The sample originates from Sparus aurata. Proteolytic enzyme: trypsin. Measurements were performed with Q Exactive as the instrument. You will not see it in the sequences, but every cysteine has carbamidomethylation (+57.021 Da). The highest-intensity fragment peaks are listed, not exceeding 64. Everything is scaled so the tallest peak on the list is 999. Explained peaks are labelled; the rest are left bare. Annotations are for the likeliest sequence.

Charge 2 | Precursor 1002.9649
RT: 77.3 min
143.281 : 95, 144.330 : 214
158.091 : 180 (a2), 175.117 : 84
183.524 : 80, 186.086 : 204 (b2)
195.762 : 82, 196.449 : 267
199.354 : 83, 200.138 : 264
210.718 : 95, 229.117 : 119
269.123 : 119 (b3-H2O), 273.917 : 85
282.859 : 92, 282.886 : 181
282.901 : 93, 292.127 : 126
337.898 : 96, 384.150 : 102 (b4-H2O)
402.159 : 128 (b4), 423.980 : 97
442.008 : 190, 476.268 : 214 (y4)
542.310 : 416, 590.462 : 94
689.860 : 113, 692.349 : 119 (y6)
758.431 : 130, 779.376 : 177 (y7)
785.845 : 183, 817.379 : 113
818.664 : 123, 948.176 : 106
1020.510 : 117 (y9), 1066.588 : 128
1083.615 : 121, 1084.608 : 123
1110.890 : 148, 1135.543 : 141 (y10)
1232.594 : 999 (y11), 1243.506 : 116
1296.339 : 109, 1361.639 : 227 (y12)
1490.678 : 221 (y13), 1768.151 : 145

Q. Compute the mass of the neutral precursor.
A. Evaluating 2 × (m/z − 1.00728) gives 2003.915 Da.

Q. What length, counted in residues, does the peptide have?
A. 18 amino acid residues.

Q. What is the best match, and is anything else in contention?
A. NATDLEEPDLQSSESLEK
Match confidence: 0.99

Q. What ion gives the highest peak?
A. The identity of the m/z 1232.594 peak is y11: the last 11 residues (PDLQSSESLEK), charge 1+.

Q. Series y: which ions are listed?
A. y4, y6, y7, y9, y10, y11, y12 and y13.